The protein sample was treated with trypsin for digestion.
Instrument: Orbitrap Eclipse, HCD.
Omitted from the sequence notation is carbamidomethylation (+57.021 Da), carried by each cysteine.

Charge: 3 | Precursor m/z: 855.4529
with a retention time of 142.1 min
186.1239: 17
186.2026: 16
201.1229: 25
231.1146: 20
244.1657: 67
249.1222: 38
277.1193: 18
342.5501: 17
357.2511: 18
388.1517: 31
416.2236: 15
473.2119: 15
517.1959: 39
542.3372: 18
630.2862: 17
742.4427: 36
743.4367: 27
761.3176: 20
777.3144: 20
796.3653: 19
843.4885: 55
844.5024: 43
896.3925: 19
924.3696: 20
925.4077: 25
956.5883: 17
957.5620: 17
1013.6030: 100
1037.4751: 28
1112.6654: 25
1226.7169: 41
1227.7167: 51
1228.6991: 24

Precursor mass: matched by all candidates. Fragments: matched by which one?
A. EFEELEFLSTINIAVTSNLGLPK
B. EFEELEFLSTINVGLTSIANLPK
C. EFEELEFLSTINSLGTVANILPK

Selected: B, EFEELEFLSTINVGLTSIANLPK.

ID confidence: very strong
Matched peaks: y10 (1013.6030) | y2 (244.1657) | y8 (843.4885) | y12 iso1 (1227.7167) | y12 (1226.7169) | b4-H2O (517.1959) | a2 (249.1222) | y7 (742.4427) | b3-H2O (388.1517) | b8 (1037.4751) | internal LS (201.1229) | y11 (1112.6654) | b2 (277.1193) | y3 (357.2511) | y5 (542.3372) | b5-H2O (630.2862) | y9 (956.5883)